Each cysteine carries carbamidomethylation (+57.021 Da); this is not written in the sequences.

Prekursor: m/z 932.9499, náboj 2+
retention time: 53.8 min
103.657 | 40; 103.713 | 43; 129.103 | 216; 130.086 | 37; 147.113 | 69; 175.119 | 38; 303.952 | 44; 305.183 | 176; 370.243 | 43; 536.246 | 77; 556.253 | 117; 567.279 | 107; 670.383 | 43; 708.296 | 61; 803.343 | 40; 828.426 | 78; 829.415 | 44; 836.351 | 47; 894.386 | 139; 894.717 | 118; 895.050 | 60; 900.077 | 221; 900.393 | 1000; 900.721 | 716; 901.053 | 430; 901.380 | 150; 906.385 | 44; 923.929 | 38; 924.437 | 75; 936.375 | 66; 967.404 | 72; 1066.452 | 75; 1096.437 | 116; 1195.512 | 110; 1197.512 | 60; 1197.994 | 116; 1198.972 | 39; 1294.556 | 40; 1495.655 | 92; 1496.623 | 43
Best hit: KIQGGSVVEMQGDEMTR
Probability correct: 99%
Molecular formula: C75H129N23O28S2
Intensity explained: 17%
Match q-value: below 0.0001
Source protein: Isocitrate dehydrogenase [NADP] cytoplasmic (Idh1, O88844)
Neutral mass: 1863.885 Da
Stretches of unproven order: K1-Q3, G4-S6, G12-D13, E14-T16
Marked peaks:
103.657 | 40 (?); 103.713 | 43 (?); 129.103 | 216 (?); 130.086 | 37 (?); 147.113 | 69 (?); 175.119 | 38 (y1); 303.952 | 44 (?); 305.183 | 176 (?); 370.243 | 43 (b3); 536.246 | 77 (y4); 556.253 | 117 (?); 567.279 | 107 (?); 670.383 | 43 (b7); 708.296 | 61 (y6); 803.343 | 40 (y15-H2O^2); 828.426 | 78 (?); 829.415 | 44 (?); 836.351 | 47 (y7); 894.386 | 139 (?); 894.717 | 118 (?); 895.050 | 60 (?); 900.077 | 221 (?); 900.393 | 1000 (?); 900.721 | 716 (?); 901.053 | 430 (?); 901.380 | 150 (?); 906.385 | 44 (?); 923.929 | 38 (p-H2O^2); 924.437 | 75 (p-NH3^2); 936.375 | 66 (?); 967.404 | 72 (y8); 1066.452 | 75 (?); 1096.437 | 116 (y9); 1195.512 | 110 (y10); 1197.512 | 60 (?); 1197.994 | 116 (?); 1198.972 | 39 (?); 1294.556 | 40 (y11); 1495.655 | 92 (y14); 1496.623 | 43 (?)

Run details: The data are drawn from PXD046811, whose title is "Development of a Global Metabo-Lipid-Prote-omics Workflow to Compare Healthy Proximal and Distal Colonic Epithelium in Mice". Sampled organism(s): Mus musculus. Conditions of this sample: genotype: wild type; health: healthy. Digestion: trypsin. Recorded with HCD fragmentation (instrument: Q Exactive HF-X).